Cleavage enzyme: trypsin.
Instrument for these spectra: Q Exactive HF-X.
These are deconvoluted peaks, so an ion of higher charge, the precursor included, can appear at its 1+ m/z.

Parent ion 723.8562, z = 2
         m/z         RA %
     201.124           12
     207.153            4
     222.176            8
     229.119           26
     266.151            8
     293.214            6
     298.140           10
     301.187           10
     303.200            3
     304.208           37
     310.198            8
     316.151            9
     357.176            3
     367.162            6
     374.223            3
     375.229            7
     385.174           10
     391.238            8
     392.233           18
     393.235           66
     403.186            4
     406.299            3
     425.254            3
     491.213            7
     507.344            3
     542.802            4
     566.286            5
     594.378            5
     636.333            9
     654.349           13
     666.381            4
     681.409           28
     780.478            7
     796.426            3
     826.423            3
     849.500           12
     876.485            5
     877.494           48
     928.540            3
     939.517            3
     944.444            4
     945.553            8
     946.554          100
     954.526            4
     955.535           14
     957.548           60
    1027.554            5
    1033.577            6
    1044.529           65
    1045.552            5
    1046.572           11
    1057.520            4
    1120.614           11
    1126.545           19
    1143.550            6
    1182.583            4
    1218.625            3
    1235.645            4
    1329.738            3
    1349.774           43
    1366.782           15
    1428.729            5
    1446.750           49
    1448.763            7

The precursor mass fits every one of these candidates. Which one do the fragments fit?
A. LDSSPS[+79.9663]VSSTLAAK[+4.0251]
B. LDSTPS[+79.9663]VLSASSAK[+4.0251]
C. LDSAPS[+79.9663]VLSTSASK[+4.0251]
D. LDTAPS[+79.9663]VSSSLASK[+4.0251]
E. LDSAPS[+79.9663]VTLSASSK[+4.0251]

Option A: LDSSPS[+79.9663]VSSTLAAK[+4.0251]. b and y ions with a match: 12 for A, 4 for B, 3 for C, 1 for D and 3 for E.

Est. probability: 0.99
Ions assigned: 946.554 y10-H3PO4, 1044.529 y10, 681.409 y7, 229.119 b2, 849.500 y9-H3PO4, 201.124 a2, 1120.614 y12-H3PO4, 298.140 b3-H2O, 385.174 b4-H2O, 316.151 b3, 222.176 y2, 780.478 y8, 293.214 y3, 1033.577 y11-H3PO4, 594.378 y6, 566.286 y11 2+, 1235.645 y13-H3PO4, 403.186 b4, 507.344 y5, 425.254 y9-H3PO4 2+, 406.299 y4